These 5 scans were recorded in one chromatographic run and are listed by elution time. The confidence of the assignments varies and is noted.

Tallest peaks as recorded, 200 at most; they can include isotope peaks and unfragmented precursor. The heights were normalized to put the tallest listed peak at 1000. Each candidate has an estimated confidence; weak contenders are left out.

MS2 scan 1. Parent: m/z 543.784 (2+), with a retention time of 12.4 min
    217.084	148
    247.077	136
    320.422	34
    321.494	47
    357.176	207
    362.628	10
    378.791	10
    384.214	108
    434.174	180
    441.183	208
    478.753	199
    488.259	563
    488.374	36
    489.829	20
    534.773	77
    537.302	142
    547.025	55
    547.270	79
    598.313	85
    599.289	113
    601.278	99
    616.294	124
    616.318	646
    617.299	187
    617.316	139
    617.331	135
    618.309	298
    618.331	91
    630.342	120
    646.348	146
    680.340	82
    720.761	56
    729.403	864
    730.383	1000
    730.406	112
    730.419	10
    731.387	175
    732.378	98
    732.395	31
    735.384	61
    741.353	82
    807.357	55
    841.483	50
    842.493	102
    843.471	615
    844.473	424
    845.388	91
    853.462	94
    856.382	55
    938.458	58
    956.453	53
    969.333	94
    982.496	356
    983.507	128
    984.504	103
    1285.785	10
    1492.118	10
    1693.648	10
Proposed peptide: NEIIQ(deam)NAQR
ID confidence: 80%
Lower-ranked matches: NEIIQNAQR with an M+1 precursor (5%)
Deamidation and a 13C precursor both add about 1 Da.
Fragment assignments under the best match: 730.383 y6, 843.471 y7, 488.259 y4, 844.473 y7 13C, 357.176 b3, 617.299 y5, 731.387 y6 13C, 534.773 p-H2O++, 732.395 y6 13C2

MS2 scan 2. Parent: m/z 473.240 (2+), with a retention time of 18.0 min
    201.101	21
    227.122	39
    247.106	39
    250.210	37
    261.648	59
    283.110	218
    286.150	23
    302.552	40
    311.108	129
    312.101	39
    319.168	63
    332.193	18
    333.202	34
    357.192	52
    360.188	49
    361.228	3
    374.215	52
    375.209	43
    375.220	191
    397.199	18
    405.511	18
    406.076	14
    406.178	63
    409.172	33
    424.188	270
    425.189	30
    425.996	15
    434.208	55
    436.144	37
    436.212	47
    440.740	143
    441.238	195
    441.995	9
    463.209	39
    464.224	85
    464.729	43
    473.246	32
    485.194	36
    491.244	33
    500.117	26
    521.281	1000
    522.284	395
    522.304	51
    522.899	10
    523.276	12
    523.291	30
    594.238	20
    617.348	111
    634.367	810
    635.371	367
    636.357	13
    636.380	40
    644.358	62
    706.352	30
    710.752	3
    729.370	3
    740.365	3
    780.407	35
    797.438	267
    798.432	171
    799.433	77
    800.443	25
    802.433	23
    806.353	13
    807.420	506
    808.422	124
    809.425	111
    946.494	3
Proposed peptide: M(ox)YIFAQR with an M+1 precursor
ID confidence: 98%
Lower-ranked matches: n/a
Mods: oxidation on M1 | Order not shown by the fragments: A5-R7
Fragment assignments: 521.281 y4, 634.367 y5, 522.284 y4 13C, 635.371 y5 13C, 424.188 b3, 797.438 y6, 283.110 a2, 441.238 p-CH4SO++ 13C, 440.740 p-CH4SO++, 311.108 b2, 617.348 y5-NH3, 464.224 p-NH3++, 406.178 b3-H2O, 374.215 y3, 357.192 y3-NH3, 464.729 p-NH3++ 13C, 636.380 y5 13C2, 247.106 b2-CH4SO, 780.407 y6-NH3, 425.189 b3 13C, 706.352 b6-CH4SO, 286.150 y2-NH3

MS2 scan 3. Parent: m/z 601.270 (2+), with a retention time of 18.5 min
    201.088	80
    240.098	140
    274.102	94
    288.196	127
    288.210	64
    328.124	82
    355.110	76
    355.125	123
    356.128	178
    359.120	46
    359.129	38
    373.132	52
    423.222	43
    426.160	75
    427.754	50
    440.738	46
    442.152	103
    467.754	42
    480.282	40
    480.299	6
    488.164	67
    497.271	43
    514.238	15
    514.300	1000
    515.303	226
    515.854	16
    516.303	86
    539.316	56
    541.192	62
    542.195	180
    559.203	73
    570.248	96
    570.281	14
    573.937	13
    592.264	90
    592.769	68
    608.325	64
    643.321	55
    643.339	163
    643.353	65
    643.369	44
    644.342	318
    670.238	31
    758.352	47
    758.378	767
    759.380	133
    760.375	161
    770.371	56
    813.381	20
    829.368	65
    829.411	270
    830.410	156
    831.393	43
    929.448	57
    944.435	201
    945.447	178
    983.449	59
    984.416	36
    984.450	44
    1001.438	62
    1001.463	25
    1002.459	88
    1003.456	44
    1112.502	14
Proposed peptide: (fo)-ATGDADEPELR
ID confidence: 85%
Lower-ranked matches: n/a
Mods: formylation on the N-terminus | Order not shown by the fragments: A1-T2, P8-E9, L10-R11
Fragment assignments: 514.300 y4, 758.378 y6, 829.411 y7, 515.303 y4 13C, 944.435 y8, 945.447 y8 13C, 643.339 y5, 830.410 y7 13C, 240.098 b3-H2O, 759.380 y6 13C, 355.125 b4-H2O, 274.102 internal TGD, 592.264 p-H2O++, 516.303 y4 13C2, 201.088 b2, 426.160 b5-H2O, 559.203 b6, 592.769 p-H2O++ 13C, 288.210 y2, 541.192 b6-H2O, 983.449 y9-H2O, 373.132 b4, 359.120 internal GDAD, 984.450 y9-H2O 13C, 497.271 y4-NH3, 984.416 y9-NH3, 670.238 b7-H2O, 1001.463 y9

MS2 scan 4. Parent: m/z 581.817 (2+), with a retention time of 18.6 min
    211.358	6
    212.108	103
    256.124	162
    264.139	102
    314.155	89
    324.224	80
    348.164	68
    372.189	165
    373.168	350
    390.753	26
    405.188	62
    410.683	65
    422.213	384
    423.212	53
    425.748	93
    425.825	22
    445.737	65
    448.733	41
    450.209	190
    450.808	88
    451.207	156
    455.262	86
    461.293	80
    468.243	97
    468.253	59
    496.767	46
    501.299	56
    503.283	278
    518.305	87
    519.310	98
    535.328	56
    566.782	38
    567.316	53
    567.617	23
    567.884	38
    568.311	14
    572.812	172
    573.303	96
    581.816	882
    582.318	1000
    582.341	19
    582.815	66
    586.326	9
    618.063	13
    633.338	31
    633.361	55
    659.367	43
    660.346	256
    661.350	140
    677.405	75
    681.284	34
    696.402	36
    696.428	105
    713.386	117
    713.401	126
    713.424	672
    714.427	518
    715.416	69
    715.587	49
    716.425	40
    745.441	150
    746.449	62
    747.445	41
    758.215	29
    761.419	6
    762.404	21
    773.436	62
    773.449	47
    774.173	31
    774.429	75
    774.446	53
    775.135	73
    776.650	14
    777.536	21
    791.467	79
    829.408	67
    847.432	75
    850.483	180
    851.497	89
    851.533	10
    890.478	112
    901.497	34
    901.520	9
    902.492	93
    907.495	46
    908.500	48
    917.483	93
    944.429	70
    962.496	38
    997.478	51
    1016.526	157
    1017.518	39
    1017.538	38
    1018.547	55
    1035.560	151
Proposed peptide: (fo)-NIGHPIIQDK
ID confidence: 80%
Lower-ranked matches: n/a
Fragment assignments: 582.318 p++ 13C, 581.816 p++, 713.424 y6, 714.427 y6 13C, 373.168 y3-NH3, 503.283 y4, 660.346 b6, 450.209 b4, 850.483 y7, 572.812 p-H2O++, 372.189 y3-H2O, 1016.526 b9, 745.441 a7, 661.350 b6 13C, 890.478 y8-NH3, 573.303 p-NH3++, 425.748 y7++, 461.293 internal HPII, 582.815 p++ 13C2, 445.737 y8-NH3++, 746.449 a7 13C, 773.436 b7, 567.316 internal PIIQD, 908.500 y8 13C, 907.495 y8, 747.445 a7 13C2, 1017.538 b9 13C, 696.402 y6-NH3, 901.497 b8

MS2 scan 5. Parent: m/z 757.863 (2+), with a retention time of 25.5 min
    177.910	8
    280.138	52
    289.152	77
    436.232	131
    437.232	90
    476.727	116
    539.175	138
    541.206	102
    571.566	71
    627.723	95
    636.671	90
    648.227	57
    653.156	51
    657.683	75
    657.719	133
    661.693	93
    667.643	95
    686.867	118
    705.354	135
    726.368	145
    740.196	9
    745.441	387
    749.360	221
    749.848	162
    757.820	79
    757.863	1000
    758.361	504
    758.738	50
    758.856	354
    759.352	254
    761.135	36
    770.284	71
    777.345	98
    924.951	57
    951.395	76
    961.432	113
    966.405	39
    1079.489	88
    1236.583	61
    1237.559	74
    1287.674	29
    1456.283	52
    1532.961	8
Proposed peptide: (fo)-HIM(ox)DNDPVLFNR
ID confidence: 30%
Lower-ranked matches: n/a
Fragment assignments: 757.863 p++, 758.361 p++ 13C, 745.441 y6, 758.856 p++ 13C2, 759.352 p++ 13C3, 436.232 y3, 541.206 b4, 1079.489 b9, 770.284 b6, 1236.583 y10, 966.405 b8

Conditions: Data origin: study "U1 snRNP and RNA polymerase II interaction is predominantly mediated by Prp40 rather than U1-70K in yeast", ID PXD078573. Organism: Saccharomyces cerevisiae. Enzyme used for proteolysis: trypsin. Run on timsTOF SCP.